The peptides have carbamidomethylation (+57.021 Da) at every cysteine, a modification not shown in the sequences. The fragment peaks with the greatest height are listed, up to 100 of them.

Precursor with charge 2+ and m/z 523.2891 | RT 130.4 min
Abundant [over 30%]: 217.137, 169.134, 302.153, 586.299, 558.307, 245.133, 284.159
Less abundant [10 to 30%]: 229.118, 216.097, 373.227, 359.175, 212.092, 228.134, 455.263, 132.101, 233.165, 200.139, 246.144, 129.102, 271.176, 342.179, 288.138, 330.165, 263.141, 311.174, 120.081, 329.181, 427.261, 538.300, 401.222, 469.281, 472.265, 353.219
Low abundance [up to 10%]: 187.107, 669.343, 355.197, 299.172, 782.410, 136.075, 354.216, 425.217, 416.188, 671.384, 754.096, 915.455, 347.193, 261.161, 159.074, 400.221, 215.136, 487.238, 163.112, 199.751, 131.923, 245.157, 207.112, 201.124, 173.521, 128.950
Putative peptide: IMGVAGGLTNL, 0.99
Formula: C45H80N12O14S
Theoretical neutral mass: 1044.5638 Da
Cleavages seen: 8 of 10
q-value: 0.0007
From protein: U4/U6 small nuclear ribonucleoprotein Prp31 (PRPF31, Q8WWY3)
Location: 231-241
Protein's organism: Homo sapiens
Specificity: one end was not made by the enzyme
Order not fixed by the main ion series: I1-M2
Matched peaks: y1 132.101 | a2 217.137 | y2-H2O 228.134 | y2-NH3 229.118 | b2 245.133 | y2 246.144 | internal MGV 288.138 | internal AGGL 299.172 | b3 302.153 | y3-H2O 329.181 | y3-NH3 330.165 | y3 347.193 | internal MGVA 359.175 | a4 373.227 | b4 401.222 | b5 472.265 | a7 558.307 | b7 586.299 | b9-H2O 782.410 | y10-NH3 915.455

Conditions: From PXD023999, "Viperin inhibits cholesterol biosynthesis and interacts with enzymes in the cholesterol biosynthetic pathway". Source species: Homo sapiens. The sample: strain: HEK293T; material: cells; genotype: 3x-FLAG-viperin overexpression; treatment: anti-FLAG pull-down; extract: anti-FLAG immunoprecipitation. Proteins were cut into peptides with trypsin. How were the spectra acquired? On Orbitrap Fusion, using HCD.